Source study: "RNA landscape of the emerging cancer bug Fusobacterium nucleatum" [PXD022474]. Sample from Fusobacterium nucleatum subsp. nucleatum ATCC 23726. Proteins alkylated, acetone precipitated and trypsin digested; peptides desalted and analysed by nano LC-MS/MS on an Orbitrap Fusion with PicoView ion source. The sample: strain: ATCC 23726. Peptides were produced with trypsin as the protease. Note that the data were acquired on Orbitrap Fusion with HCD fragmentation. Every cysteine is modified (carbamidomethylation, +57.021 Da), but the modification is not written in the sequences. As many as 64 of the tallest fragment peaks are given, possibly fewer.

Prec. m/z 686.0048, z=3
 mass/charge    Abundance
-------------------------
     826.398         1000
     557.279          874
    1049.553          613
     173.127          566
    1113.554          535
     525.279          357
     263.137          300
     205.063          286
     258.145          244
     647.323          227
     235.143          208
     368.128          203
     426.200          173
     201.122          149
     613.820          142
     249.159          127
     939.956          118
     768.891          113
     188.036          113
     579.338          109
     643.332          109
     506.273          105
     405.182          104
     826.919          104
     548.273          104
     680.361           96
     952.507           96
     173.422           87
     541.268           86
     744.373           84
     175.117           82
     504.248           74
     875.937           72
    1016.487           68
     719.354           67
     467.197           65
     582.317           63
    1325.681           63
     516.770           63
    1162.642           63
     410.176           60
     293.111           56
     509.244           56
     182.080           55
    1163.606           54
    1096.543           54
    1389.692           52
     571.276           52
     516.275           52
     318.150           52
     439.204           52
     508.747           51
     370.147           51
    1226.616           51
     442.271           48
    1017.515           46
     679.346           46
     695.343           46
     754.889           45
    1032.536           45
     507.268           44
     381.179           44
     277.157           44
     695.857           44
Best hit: SIGM(ox)YVYLPGNTTHAIM(ox)R (prob. 99%)
Monoisotopic mass: 2054.9918 Da; Share of listed intensity explained: 46%; Backbone bonds with an ion: 11 of 17; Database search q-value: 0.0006; Source protein: Fusobacterium outer membrane protein family (HMPREF0397_1154, D5RD69); Protein's organism: Fusobacterium nucleatum; Precursor neutral mass: 2054.993 Da; Order not shown by the fragments: S1-I2, Y5-V6, G10-T12, A15-M17
Interpreted peaks: 173.13 is a2 | 175.12 is y1 | 201.12 is b2 | 258.15 is b3 | 368.13 is GM(ox)Y internal | 405.18 is b4 | 426.20 is YVY internal | 467.20 is GM(ox)YV internal | 506.27 is y4 | 508.75 is y9 2+ | 509.24 is y9 2+ isotope | 525.28 is y10-CH4SO 2+ | 548.27 is y10-H2O 2+ | 557.28 is y10 2+ | 579.34 is y5-CH4SO | 613.82 is y11 2+ | 643.33 is y5 | 695.34 is y12 2+ | 744.37 is y6 | 1016.49 is y9 | 1113.55 is y10 | 1226.62 is y11 | 1389.69 is y12